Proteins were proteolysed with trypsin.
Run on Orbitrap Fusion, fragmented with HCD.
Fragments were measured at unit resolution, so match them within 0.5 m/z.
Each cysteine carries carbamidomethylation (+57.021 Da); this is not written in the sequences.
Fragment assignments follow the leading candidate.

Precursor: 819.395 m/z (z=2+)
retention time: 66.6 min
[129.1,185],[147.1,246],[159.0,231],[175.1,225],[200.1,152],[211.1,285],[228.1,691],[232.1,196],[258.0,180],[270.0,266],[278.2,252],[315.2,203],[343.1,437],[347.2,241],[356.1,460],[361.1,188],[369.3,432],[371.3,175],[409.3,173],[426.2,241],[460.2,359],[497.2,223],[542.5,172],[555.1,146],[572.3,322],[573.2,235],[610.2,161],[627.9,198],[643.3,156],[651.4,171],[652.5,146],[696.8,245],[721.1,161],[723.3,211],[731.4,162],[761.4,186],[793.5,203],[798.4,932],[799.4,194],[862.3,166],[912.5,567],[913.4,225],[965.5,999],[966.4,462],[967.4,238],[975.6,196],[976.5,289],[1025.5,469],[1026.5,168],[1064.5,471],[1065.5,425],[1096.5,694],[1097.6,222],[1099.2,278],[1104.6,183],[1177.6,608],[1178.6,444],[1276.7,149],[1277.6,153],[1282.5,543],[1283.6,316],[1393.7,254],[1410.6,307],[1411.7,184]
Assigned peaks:
- 147.1: y1
- 278.2: y2
- 409.3: y3
- 572.3: y4
- 798.4: y6
- 912.5: y7
- 1025.5: y8
- 1096.5: y9
- 1282.5: y10
- 1410.6: y11
- 228.1: b2
- 356.1: b3
- 129.1: y1-H2O
- 1393.7: y11-NH3
- 211.1: b2-NH3
- 200.1: a2
- 159.0: W immonium
- 799.4: y6 M+1
- 913.4: y7 M+1
- 1026.5: y8 M+1
- 1097.6: y9 M+1
- 1283.6: y10 M+1
- 1411.7: y11 M+1
Candidate sequences:
1) VQQWALNPEYMMK 99%
Explained intensity: 42%; Measured neutral mass: 1636.775 Da; Residues whose order the peaks leave open: V1-Q2, P8-E9